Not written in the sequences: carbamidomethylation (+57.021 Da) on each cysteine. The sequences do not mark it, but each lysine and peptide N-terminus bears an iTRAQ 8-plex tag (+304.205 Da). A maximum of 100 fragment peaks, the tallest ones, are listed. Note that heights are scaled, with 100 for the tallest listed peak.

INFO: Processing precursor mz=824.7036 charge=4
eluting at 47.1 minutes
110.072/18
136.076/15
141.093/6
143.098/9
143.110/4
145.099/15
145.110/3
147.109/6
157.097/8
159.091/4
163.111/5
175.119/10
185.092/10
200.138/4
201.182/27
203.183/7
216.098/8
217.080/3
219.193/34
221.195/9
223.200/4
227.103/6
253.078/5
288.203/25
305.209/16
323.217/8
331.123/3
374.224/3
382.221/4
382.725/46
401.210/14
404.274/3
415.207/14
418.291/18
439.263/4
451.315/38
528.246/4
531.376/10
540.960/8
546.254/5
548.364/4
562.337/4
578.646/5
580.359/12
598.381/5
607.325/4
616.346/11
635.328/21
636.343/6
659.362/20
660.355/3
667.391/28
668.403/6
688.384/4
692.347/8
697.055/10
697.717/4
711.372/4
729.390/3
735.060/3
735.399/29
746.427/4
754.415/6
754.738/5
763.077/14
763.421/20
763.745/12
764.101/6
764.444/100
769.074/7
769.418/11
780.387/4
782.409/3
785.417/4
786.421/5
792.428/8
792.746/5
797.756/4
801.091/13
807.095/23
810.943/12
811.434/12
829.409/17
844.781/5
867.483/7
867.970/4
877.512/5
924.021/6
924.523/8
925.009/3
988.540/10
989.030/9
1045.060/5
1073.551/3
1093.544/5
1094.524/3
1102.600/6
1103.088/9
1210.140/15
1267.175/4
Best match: SQDGHPFKDILELDTNLPSEK (prob. 99%)
Molecular formula: C125[13C]21H235N36[15N]3O46 | Precursor mass error: -0.3 ppm | Share of listed intensity explained: 52% | Bond coverage: 15 of 20
What each peak is: 110.072 -> imm. H, 157.097 -> int(PS-CO), 185.092 -> int(PS), 216.098 -> int(TN), 217.080 -> int(DT), 305.209 -> tag ion, 331.123 -> int(DTN), 382.725 -> y4^2, 415.207 -> b5^2, 439.263 -> y5^2, 451.315 -> y1, 540.960 -> b9^3, 578.646 -> b10^3, 580.359 -> y2, 607.325 -> a3, 616.346 -> b11^3, 635.328 -> b3, 659.362 -> b12^3, 667.391 -> y3, 692.347 -> b4, 697.055 -> b13^3, 735.399 -> b14^3, 746.427 -> y4-H2O, 764.444 -> y4, 769.074 -> b15^3, 807.095 -> b16^3, 810.943 -> b9^2, 829.409 -> b5, 844.781 -> b17^3, 867.483 -> b10^2, 924.021 -> b11^2, 924.523 -> b11^2 M+1, 988.540 -> b12^2, 1102.600 -> b14^2, 1210.140 -> b16^2

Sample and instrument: Source organism: Penaeus vannamei. Experimental condition: material: hepatopancreas; treatment: white spot syndrome virus infection; time: 12 h post infection. Digested with trypsin. The instrument used was Q Exactive HF.